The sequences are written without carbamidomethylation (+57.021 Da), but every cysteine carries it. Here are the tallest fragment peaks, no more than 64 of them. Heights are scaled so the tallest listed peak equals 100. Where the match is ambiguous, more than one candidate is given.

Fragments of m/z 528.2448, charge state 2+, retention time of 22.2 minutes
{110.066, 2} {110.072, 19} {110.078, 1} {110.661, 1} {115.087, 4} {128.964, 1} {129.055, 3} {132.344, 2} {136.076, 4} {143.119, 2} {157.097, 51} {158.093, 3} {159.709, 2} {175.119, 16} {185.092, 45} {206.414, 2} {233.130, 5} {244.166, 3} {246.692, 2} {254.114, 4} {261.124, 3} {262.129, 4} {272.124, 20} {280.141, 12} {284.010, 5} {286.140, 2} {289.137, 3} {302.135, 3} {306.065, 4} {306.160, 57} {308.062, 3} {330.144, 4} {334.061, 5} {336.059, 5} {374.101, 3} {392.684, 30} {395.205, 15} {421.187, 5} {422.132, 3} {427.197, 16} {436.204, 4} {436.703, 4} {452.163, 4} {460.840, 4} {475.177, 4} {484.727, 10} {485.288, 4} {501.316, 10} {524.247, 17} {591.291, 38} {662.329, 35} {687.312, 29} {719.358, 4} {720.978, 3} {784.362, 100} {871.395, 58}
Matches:
  SPSPYEGYR	near certain
Modifications: none | Molecular formula: C47H66N12O16 | Monoisotopic mass: 1054.4720 Da | Precursor error: +2.9 ppm | Share of listed intensity explained: 62% | From protein: Oxidative stress-induced growth inhibitor 1 (OSGIN1, Q9UJX0) | Neutral mass: 1054.475 Da | Residues whose order the peaks leave open: G7-Y8
Fragment assignments: immonium Y = 136.076, a2 = 157.097, y1-NH3 = 158.093, y1 = 175.119, b2 = 185.092, internal-PY-CO = 233.130, b3-H2O = 254.114, internal-PY = 261.124, b3 = 272.124, y6 2+ = 392.684, y3 = 395.205, y7-H2O 2+ = 427.197, y7 2+ = 436.204, y7 2+ iso1 = 436.703, y8 2+ = 484.727, y4 = 524.247, y5 = 687.312, y6 = 784.362, y7 = 871.395

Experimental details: The sample is from Homo sapiens. Dissociation method: HCD.